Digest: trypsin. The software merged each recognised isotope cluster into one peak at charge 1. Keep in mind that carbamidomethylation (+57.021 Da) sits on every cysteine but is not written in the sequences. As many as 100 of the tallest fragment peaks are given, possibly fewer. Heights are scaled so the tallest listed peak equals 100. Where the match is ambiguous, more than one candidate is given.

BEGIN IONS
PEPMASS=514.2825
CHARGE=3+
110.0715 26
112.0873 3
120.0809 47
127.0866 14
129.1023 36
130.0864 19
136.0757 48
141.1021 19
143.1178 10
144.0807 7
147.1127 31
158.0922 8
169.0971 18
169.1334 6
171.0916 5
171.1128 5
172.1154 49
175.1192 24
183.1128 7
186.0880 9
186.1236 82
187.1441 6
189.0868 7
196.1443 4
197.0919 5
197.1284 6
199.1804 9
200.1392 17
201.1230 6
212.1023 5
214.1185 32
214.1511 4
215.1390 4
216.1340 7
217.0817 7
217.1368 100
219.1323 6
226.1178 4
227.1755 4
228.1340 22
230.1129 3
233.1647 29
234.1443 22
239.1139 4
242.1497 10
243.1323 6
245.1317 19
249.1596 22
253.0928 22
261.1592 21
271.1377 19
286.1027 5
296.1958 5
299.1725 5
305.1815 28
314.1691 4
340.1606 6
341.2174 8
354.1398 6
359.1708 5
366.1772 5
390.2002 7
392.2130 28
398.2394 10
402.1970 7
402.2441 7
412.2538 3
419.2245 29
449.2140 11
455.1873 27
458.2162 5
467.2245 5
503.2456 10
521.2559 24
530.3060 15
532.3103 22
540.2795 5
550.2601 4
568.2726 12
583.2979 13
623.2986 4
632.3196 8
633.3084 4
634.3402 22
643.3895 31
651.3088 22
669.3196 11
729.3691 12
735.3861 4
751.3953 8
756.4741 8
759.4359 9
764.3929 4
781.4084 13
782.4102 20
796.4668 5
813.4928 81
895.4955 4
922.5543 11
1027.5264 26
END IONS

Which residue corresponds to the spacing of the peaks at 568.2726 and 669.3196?
The peaks are 101.0470 apart, matching threonine (T) with residue mass 101.0477.

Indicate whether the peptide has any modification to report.
No reportable modification.

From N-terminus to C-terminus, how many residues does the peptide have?
Number of residues: 14.

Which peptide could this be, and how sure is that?
TTHDITINLINASK
Confidence in the match: 0.99

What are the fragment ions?
110.0715 is imm(H), 129.1023 is y1-H2O, 130.0864 is y1-NH3, 147.1127 is y1, 216.1340 is y2-H2O, 234.1443 is y2, 305.1815 is y3, 340.1606 is b3, 402.1970 is y4-NH3, 419.2245 is y4, 455.1873 is b4, 532.3103 is y5, 540.2795 is a5, 550.2601 is b5-H2O, 568.2726 is b5, 651.3088 is b6-H2O, 669.3196 is b6, 759.4359 is y7, 764.3929 is b7-H2O, 782.4102 is b7

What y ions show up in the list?
y1, y2, y3, y4, y5 and y7.

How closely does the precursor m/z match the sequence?
Expected m/z 514.2825; deviation 0.0 ppm.

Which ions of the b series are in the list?
b3, b4, b5, b6 and b7.